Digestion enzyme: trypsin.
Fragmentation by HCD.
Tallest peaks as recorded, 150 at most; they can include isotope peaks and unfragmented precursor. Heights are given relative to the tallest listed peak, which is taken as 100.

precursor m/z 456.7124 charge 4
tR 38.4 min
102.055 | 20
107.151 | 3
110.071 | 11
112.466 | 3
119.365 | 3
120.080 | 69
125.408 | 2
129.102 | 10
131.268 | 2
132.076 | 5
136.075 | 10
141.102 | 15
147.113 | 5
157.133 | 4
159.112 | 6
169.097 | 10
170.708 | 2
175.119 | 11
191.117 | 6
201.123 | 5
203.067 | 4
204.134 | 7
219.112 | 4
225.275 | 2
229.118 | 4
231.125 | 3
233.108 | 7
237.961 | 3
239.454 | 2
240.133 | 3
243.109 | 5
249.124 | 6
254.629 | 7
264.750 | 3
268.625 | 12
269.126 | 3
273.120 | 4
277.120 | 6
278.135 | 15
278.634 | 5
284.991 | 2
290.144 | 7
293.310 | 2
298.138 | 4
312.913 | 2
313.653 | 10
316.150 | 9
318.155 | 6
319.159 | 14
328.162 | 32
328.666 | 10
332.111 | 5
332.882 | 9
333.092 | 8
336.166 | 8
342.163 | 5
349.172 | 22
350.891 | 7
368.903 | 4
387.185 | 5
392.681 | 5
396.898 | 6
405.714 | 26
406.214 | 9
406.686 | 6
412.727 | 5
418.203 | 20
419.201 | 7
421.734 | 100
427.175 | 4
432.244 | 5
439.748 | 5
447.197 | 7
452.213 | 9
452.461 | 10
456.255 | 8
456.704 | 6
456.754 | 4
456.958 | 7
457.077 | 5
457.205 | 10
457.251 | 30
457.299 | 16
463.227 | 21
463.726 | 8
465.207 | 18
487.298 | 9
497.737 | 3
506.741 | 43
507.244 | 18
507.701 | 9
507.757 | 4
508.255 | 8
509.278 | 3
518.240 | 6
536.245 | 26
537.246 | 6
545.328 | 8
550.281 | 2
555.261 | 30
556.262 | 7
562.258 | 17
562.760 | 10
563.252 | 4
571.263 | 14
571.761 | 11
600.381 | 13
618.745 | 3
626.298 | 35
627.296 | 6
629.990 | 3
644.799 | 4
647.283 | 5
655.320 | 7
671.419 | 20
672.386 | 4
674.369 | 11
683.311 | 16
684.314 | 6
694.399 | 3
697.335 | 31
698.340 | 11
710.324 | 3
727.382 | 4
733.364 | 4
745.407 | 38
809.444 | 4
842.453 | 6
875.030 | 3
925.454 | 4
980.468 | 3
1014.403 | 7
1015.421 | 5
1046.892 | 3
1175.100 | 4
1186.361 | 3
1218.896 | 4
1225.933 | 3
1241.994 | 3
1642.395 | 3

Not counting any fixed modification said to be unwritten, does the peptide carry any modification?
Yes (acetylation on the N-terminus).

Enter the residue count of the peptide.
15 residues.

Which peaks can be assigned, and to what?
imm. E (102.055), imm. H (110.071), imm. F (120.080), y1 (175.119), y2-NH3 (273.120), y4(2+) (278.135), y4(2+)+i (278.634), y2 (290.144), int. SDL-H2O (298.138), y5(2+) (313.653), int. SDL (316.150), b5(2+) (342.163), y6(2+) (349.172), int. SDLA (387.185), y7(2+) (405.714), y7(2+)+i (406.214), b6(2+) (406.686), y3 (418.203), parent-H2O(4+) (452.213), parent-NH3(4+) (452.461), y8(2+) (463.227), y8(2+)+i (463.726), y9-H2O(2+) (497.737), y9(2+) (506.741), y9(2+)+i (507.244), b4-H2O (518.240), y4 (555.261), y4+i (556.262), y10-H2O(2+) (562.258), y10-H2O(2+)+i (562.760), y10(2+) (571.263), y10(2+)+i (571.761), y5 (626.298), y5+i (627.296), y11(2+) (644.799), y6 (697.335), y6+i (698.340), y8 (925.454)

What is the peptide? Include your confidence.
  [Acetyl]-RHEAFESDLAAHQDR [90%]

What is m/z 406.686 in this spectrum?
The ion at m/z 406.686 is b6(2+), corresponding to the first 6 residues (RHEAFE), charge 2+.

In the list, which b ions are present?
b5 and b6.